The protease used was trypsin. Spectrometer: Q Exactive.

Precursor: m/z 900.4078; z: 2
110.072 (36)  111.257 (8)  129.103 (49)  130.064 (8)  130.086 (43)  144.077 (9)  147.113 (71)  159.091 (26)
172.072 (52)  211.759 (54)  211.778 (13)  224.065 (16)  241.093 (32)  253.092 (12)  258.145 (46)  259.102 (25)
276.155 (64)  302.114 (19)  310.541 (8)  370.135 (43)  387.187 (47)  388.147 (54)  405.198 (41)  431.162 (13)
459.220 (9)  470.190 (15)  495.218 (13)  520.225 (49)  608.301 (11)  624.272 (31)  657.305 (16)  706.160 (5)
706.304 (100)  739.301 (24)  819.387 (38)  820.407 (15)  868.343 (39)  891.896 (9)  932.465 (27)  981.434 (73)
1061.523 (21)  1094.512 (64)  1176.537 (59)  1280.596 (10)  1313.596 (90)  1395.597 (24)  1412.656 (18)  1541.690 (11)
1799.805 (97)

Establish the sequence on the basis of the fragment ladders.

Precursor m/z = 900.4078, charge = 2+, neutral mass = 1798.801 Da.

From the C-terminus, the y series, with water plus one proton (19.018) as its origin:
y1 147.113: +128.095 = K
y2 276.155: +129.042 = E
y3 405.198: +129.043 = E
y4 520.225: +115.027 = D
y5 706.304: +186.079 = W
y6 819.387: +113.083 = L/I
y7 932.465: +113.078 = L/I
y8 1061.523: +129.058 = E
y9 1176.537: +115.014 = D
y10 1313.596: +137.059 = H
y11 1412.656: +99.060 = V
y12 1541.690: +129.034 = E
Final y -> MH+: 258.12 = an unassigned stretch

b-ion ladder, read starting at the N-terminus, from a single proton (1.007):
b2 172.072: +171.065 = possibly G + N (order not shown)
b3 259.102: +87.030 = S
b4 388.147: +129.045 = E
b6 624.272: +236.125 = possibly H + V (order not shown)
b7 739.301: +115.029 = D
b8 868.343: +129.042 = E
b9 981.434: +113.091 = L/I
b10 1094.512: +113.078 = L/I
b11 1280.596: +186.084 = W

So far the sequence reads {171.065}SEVHDELLWDEEK, with masses in place of the unread parts. Mass does not tell L from I, so L stands for either.

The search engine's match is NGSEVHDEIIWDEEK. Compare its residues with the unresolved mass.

NG accounts for the 171.065 gap (calc. 171.064).
Its calculated mass is 1798.801 Da, and the precursor gives 1798.801.

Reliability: very high
Ion assignments: 110.072 immonium H; 129.103 y(1)-H2O; 130.086 y(1)-NH3; 144.077 a(2); 147.113 y(1); 159.091 immonium W; 172.072 b(2); 241.093 b(3)-H2O; 253.092 HD internal; 258.145 y(2)-H2O; 259.102 b(3); 276.155 y(2); 302.114 WD internal; 370.135 b(4)-H2O; 387.187 y(3)-H2O; 388.147 b(4); 405.198 y(3); 470.190 b(5)-NH3; 495.218 HDEI internal; 520.225 y(4); 624.272 b(6); 657.305 y(10)^2+; 706.304 y(5); 739.301 b(7); 819.387 y(6); 868.343 b(8); 891.896 precursor-NH3^2+; 932.465 y(7); 981.434 b(9); 1061.523 y(8); 1094.512 b(10); 1176.537 y(9); 1280.596 b(11); 1313.596 y(10); 1395.597 b(12); 1412.656 y(11); 1541.690 y(12); 1799.805 precursor